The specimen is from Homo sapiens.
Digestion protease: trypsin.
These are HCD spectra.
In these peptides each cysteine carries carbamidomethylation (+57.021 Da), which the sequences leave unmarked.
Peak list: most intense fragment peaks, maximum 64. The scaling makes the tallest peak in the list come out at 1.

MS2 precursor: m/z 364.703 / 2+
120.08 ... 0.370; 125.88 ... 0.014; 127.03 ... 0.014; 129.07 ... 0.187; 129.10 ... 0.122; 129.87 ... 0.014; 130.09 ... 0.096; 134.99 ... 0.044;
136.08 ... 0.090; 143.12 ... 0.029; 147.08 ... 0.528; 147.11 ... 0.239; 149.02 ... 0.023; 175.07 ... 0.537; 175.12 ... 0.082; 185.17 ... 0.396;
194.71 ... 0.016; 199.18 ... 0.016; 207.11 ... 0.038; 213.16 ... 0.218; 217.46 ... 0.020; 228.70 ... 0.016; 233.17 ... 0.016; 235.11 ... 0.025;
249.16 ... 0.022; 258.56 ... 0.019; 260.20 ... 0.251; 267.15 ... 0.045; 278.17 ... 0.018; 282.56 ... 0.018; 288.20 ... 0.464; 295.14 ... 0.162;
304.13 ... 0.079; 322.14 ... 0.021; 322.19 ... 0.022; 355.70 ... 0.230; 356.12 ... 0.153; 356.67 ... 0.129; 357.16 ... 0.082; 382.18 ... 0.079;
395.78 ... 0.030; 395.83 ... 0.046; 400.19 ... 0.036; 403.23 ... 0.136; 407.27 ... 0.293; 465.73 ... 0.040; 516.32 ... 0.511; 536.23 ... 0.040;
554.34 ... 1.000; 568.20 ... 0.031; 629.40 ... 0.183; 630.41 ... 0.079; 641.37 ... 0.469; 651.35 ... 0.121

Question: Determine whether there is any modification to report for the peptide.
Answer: No, none.

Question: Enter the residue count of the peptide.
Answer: The peptide has 6 residues.

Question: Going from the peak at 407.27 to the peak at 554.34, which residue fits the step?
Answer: The spacing of 147.07 matches phenylalanine (F), whose residue mass is 147.07.

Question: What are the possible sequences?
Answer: SSFFIK, confident, 98%

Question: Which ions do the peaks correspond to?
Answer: 554.34 is y(4)+, 175.07 is b(2)+, 147.08 is a(2)+, 641.37 is y(5)+, 120.08 is immonium F, 407.27 is y(3)+, 260.20 is y(2)+, 147.11 is y(1)+, 355.70 is precursor-H2O++, 295.14 is int. FF, 129.10 is y(1)-H2O+, 130.09 is y(1)-NH3+, 304.13 is b(3)-H2O+, 382.18 is int. SFF, 267.15 is int. FF-CO, 207.11 is int. SF-CO, 235.11 is int. SF, 322.14 is b(3)+

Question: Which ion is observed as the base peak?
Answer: For m/z 554.34, the assignment is y(4)+: the last 4 residues (FFIK), charge 1+.

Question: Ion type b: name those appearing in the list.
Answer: b2 and b3.

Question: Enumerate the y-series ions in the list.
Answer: y1, y2, y3, y4 and y5.

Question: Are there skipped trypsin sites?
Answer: None.